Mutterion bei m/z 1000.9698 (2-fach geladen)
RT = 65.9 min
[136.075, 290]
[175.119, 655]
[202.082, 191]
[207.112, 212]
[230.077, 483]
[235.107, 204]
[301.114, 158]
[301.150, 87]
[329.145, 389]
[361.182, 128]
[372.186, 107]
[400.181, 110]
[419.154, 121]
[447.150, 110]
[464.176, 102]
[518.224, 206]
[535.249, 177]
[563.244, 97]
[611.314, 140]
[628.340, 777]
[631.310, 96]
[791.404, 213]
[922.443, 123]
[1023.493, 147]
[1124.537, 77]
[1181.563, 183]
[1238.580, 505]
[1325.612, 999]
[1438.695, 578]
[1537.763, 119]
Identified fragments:
mz,ion
175.12,y1
361.18,y3
628.34,y6
791.40,y7
922.44,y8
1023.49,y9
1124.54,y10
1181.56,y11
1238.58,y12
1325.61,y13
1438.70,y14
1537.76,y15
235.11,b2
464.18,b4
563.24,b5
611.31,y6-NH3
447.15,b4-NH3
207.11,a2
535.25,a5
202.08,internal SGG
230.08,internal NN(+0.98)
301.11,internal ANN(+0.98)
329.15,internal NN(+0.98)V
400.18,internal ANN(+0.98)V
136.08,immonium Y
Best hit: YANN(+0.98)VLSGGTTMYPGIADR 0.55; else YAN(+0.98)NVLSGGTTMYPGIADR 0.45
Precursor neutral mass: 1999.925 Da

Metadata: Species sampled: Homo sapiens. Recorded for this sample: clinical group: histologically normal; time: adult; material: rectum; extract: basic reversed-phase peptide fractionation; method: basic reversed-phase fractionation, LTQ Orbitrap Elite; fraction: 12. Peptide fragmentation: HCD.